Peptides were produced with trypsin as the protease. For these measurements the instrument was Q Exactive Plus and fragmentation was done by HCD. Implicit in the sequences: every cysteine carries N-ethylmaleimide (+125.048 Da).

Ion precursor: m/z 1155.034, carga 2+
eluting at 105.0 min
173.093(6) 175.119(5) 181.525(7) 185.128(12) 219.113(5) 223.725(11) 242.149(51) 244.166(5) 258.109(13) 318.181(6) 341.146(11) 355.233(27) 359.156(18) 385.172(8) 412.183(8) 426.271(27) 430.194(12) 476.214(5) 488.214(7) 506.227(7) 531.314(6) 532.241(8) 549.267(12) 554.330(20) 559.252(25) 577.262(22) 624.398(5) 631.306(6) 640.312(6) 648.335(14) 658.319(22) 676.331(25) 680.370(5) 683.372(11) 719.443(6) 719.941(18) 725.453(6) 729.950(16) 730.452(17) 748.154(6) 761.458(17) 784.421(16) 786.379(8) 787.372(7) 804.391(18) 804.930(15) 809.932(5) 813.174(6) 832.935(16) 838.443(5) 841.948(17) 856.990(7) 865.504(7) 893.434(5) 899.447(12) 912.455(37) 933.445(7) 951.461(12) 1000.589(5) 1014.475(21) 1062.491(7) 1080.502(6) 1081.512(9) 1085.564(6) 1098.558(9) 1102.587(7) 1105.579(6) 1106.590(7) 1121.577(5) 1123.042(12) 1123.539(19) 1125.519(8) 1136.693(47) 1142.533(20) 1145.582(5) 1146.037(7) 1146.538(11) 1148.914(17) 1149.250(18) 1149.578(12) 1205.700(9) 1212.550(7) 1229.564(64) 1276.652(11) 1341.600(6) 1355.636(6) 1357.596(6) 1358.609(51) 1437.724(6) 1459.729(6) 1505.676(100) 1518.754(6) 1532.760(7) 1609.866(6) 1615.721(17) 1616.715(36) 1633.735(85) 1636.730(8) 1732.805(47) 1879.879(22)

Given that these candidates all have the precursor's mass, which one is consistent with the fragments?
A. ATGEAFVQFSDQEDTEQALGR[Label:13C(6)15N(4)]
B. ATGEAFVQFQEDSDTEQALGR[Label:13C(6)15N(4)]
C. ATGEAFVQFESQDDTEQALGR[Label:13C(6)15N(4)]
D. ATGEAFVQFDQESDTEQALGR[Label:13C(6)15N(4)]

Candidate C. Matched b and y ions: 20 for A, 20 for B, 24 for C and 20 for D.

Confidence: very high
Assignments: 173.093 b2, 185.128 y1, 219.113 internal-AF, 242.149 y2, 258.109 internal-EQ, 318.181 internal-AFV, 341.146 b4-H2O, 355.233 y3, 359.156 b4, 412.183 b5-H2O, 426.271 y4, 430.194 b5, 549.267 a6, 554.330 y5, 559.252 b6-H2O, 577.262 b6, 648.335 a7, 658.319 b7-H2O, 676.331 b7, 683.372 y6, 784.421 y7, 786.379 b8-H2O, 804.391 b8, 899.447 y8, 933.445 b9-H2O, 951.461 b9, 1014.475 y9, 1062.491 b10-H2O, 1080.502 b10, 1142.533 y10, 1146.037 precursor-H2O²⁺, 1146.538 precursor-H2O²⁺ 13C, 1229.564 y11, 1358.609 y12, 1505.676 y13, 1615.721 y14-H2O, 1616.715 y14-NH3, 1633.735 y14, 1732.805 y15, 1879.879 y16